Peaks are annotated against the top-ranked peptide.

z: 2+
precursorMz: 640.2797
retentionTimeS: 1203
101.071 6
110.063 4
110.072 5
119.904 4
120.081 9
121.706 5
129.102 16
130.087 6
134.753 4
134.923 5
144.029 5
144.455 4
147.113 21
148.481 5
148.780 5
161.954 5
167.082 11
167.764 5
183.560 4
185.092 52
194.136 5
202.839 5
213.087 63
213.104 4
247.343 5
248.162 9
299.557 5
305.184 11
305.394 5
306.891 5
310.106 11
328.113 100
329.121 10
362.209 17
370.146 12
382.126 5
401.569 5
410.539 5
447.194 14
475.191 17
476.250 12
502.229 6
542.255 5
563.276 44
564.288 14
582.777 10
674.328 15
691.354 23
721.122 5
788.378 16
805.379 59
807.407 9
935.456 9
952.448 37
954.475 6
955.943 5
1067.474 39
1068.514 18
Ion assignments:
101.071 imm. Q
120.081 imm. F
129.102 y1-H2O
130.087 y1-NH3
147.113 y1
185.092 a2
213.087 b2
248.162 y2
305.184 y3
310.106 b3-H2O
328.113 b3
362.209 y4
475.191 b4
476.250 y5
563.276 y6
582.777 y11(2+)
805.379 y8
952.448 y9
1067.474 y10
Peptide candidates:
  DPDFNQSNGGTK | 99%
Chemical formula: C52H78N16O22
Error: -2.2 ppm
Protein's organism: Homo sapiens
Precursor neutral mass: 1278.545 Da
Order taken from the database: N5-Q6

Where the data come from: Source species: Homo sapiens. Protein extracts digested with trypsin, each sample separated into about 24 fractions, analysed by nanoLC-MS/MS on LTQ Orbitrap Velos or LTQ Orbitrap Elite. The peptides result from digestion with trypsin. Fragmentation technique: HCD.